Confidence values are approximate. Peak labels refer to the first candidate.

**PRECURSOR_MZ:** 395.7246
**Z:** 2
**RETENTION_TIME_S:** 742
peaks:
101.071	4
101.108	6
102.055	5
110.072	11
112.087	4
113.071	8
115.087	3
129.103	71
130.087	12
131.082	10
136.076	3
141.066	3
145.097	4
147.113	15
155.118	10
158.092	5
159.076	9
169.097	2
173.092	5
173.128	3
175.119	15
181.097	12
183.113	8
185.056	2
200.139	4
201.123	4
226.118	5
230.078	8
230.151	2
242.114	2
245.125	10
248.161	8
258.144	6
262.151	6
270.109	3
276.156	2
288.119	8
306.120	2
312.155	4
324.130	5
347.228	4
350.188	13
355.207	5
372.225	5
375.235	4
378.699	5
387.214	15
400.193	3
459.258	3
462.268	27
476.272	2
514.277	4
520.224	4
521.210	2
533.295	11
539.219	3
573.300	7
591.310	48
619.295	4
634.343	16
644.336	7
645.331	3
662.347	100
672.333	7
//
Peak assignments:
ion	m/z
a1	101.11
Imm-E	102.06
Imm-R-NH3	112.09
y1-NH3	158.09
int. SI-CO	173.13
y1	175.12
b2-NH3	183.11
b2	200.14
int. SI	201.12
y2-NH3	245.13
y2	262.15
int. AES-H2O	270.11
int. AES	288.12
b3-NH3	312.16
y3	375.24
p-NH3²⁺	387.21
y4	462.27
y5-H2O	573.30
y5	591.31
y6-H2O	644.34
y6	662.35
Top hit: KAESISR - 99%
Modifications: none | Error: +0.2 ppm | Explained intensity: 48% | Cleavages seen: 6 of 6 | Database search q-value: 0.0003 | Precursor neutral mass: 789.435 Da

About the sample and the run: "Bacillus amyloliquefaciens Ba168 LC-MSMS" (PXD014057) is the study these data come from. The material is from Bacillus amyloliquefaciens. Conditions of this sample: strain: Ba168 (CGMCC 6462); material: culture supernatant proteins; medium: inorganic nitrogen medium (glucose, ammonium sulfate); time: 72 h; extract: ammonium sulfate precipitate, tryptic digest. The protease here was trypsin. Run on Q Exactive.